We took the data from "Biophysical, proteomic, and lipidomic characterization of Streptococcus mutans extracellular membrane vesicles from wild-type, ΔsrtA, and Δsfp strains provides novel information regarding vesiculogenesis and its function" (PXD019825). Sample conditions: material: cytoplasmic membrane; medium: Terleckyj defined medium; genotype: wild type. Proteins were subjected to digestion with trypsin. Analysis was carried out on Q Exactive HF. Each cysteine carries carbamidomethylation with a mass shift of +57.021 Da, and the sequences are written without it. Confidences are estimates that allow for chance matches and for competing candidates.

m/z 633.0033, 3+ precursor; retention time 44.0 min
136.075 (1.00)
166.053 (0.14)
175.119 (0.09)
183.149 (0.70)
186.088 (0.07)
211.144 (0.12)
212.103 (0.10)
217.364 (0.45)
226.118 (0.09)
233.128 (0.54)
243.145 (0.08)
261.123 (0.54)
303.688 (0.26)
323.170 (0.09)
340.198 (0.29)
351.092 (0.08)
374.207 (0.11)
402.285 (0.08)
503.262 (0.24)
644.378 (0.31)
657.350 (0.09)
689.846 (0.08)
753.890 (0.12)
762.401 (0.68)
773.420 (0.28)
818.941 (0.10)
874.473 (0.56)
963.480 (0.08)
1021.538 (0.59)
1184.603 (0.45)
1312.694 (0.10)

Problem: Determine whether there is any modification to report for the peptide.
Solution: No modifications to list.

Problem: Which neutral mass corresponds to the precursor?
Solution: Applying (m/z − 1.00728) × 3 yields 1895.988 Da.

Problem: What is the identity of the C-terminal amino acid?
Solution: Lysine, K.

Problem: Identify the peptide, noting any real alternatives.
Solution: YPLPNKYFTENQVRK - high

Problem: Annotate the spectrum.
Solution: 136.075 -> imm Y, 183.149 -> int PL-CO, 762.401 -> y12 2+, 1021.538 -> y8, 874.473 -> y7, 233.128 -> a2, 261.123 -> b2, 1184.603 -> y9, 644.378 -> y5, 340.198 -> int PNK, 773.420 -> y6, 503.262 -> b8-H2O 2+, 753.890 -> y12-NH3 2+, 211.144 -> int PL, 374.207 -> b3, 212.103 -> int PN, 818.941 -> y13 2+, 1312.694 -> y10, 243.145 -> int NK, 402.285 -> y3

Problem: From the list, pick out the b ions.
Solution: b2 and b3.

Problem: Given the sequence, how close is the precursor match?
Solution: From the calculated m/z, 633.0037, an error of -0.7 ppm follows.